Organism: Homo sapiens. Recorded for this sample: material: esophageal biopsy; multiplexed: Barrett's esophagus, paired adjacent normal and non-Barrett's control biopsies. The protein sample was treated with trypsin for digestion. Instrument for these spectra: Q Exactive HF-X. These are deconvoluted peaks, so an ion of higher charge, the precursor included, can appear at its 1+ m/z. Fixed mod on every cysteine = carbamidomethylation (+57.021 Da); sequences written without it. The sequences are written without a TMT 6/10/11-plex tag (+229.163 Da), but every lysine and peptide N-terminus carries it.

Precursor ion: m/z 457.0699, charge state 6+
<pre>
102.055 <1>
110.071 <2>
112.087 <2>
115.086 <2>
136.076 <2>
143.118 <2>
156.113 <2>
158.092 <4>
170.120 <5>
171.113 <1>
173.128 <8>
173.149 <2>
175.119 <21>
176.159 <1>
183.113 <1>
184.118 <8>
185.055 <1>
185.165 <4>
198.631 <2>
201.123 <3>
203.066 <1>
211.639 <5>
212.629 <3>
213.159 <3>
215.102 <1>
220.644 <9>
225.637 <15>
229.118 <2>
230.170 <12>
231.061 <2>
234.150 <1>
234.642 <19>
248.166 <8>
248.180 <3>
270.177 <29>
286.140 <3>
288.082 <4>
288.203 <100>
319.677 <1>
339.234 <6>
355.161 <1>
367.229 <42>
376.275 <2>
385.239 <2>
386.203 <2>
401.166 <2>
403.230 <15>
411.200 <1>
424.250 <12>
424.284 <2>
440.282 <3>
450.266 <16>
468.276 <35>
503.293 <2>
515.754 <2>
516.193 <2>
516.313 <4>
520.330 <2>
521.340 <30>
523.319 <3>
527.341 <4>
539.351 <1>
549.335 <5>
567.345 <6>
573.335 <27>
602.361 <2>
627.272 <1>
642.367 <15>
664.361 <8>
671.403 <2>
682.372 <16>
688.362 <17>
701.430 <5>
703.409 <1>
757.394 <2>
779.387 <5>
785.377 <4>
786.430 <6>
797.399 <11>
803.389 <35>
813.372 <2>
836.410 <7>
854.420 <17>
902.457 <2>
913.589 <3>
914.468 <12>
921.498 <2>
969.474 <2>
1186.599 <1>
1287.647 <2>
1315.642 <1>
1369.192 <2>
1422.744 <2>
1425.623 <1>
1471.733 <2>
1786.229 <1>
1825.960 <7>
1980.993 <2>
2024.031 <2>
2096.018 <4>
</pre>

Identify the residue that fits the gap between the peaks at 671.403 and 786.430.
The residue mass of aspartate (D) is 115.027, which matches the gap of 115.027.

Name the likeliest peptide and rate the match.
{"RLGDDEDREPSLRPDDDRVPR": 0.99}

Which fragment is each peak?
102.055: imm E, 112.087: imm R-NH3, 158.092: y1-NH3, 175.119: y1, 230.170: tag ion, 270.177: b3-NH3 2+, 515.754: b7 2+, 527.341: y4, 539.351: b3-NH3, 642.367: y5, 671.403: b4, 757.394: y6, 786.430: b5, 969.474: y8, 1186.599: b8, 1287.647: a9, 1315.642: b9, 1369.192: parent 2+, 1422.744: y12, 1980.993: b15, 2096.018: b16